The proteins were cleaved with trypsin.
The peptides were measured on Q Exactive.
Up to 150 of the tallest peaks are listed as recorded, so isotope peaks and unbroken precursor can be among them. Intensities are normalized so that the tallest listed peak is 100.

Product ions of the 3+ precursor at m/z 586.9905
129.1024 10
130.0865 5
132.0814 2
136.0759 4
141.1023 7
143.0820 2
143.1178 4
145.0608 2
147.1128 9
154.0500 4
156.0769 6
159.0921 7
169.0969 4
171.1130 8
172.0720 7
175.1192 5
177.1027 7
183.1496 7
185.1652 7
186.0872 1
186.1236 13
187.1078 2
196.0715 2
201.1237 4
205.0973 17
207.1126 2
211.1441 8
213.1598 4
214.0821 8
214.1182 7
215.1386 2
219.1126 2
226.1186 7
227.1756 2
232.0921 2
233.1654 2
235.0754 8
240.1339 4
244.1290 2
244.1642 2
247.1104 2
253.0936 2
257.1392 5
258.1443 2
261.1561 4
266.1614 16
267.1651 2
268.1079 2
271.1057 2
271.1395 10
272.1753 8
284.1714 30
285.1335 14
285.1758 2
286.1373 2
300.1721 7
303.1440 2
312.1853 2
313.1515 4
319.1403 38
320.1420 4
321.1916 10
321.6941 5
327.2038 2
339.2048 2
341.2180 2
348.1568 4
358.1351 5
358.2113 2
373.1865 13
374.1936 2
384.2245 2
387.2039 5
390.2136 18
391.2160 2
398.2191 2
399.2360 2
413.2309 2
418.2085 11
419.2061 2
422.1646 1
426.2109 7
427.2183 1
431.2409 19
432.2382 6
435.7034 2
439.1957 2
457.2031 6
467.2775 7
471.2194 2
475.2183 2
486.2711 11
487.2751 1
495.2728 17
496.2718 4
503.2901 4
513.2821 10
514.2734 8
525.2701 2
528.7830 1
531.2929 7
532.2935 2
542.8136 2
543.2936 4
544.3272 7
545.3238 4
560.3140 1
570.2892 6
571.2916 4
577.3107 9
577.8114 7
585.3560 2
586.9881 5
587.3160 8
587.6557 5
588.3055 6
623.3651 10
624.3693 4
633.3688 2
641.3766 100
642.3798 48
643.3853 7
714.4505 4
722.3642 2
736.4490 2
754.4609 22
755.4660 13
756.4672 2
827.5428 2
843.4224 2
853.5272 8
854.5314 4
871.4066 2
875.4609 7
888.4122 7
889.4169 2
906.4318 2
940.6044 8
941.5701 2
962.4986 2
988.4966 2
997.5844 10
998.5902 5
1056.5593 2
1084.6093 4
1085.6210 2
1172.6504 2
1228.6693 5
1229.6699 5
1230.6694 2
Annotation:
- y1 +K, 147.1128
- y2 +H, 284.1714
- y3 +F, 431.2409
- y4 +L, 544.3272
- y5 +P, 641.3766
- y5++, 321.1916
- y6 +I, 754.4609
- y7 +V, 853.5272
- y9 +GS, 997.5844
- y10 +S, 1084.6093
- y10++, 542.8136
- y12 +GS, 1228.6693
- b2 +FG, 205.0973
- b3 +N, 319.1403
- b4 +V, 418.2085
- b5 +L, 531.2929
- b10, 906.4318
- y1-H2O, 129.1024
- y1-NH3, 130.0865
- y2-H2O, 266.1614
- y3-H2O, 413.2309
- b5-H2O, 513.2821
- a2, 177.1027
- a4, 390.2136
- p+++, 586.9881
- int(LG-CO), 143.1178
- int(GS), 145.0608
- int(SV-H2O), 169.0969
- int(LG), 171.1130
- int(GN), 172.0720
- int(IP-CO), 183.1496
- int(VL-CO), 185.1652
- int(NV-CO), 186.1236
- int(SV), 187.1078
- int(IP), 211.1441
- int(VL), 213.1598
- int(GSS-H2O), 214.0821
- int(NV), 214.1182
- int(GSV-H2O), 226.1186
- int(GSS), 232.0921
- int(LGS-H2O), 240.1339
- int(GSV), 244.1290
- int(FH-CO), 257.1392
- int(LGS), 258.1443
- int(GNV), 271.1395
- int(FH), 285.1335
- int(NVL), 327.2038
- int(PLF), 358.2113
- int(GNVL), 384.2245
- int(LFH), 398.2191
- int(PLFH), 495.2728
- y2-H2O 13C, 267.1651
- y2 13C, 285.1758
- int(FH) 13C, 286.1373
- b3 13C, 320.1420
- y5++ 13C, 321.6941
- a4 13C, 391.2160
- int(PLFH) 13C, 496.2718
- b5 13C, 532.2935
- y5 13C, 642.3798
- y5 13C2, 643.3853
- y6 13C, 755.4660
- y6 13C2, 756.4672
- y7 13C, 854.5314
- y9 13C, 998.5902
- y10 13C, 1085.6210
- y12 13C, 1229.6699
- y12 13C2, 1230.6694
Sequences that fit:
#1 FGNVLGSSGSVIPLFHK	0.99
Formula: C82H127N21O22; Calculated mass: 1757.9465 Da; Matched intensity: 67%; Bonds covered: 13 of 16; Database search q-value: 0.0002; Residues whose order the peaks leave open: F1-G2, G6-S7, G9-S10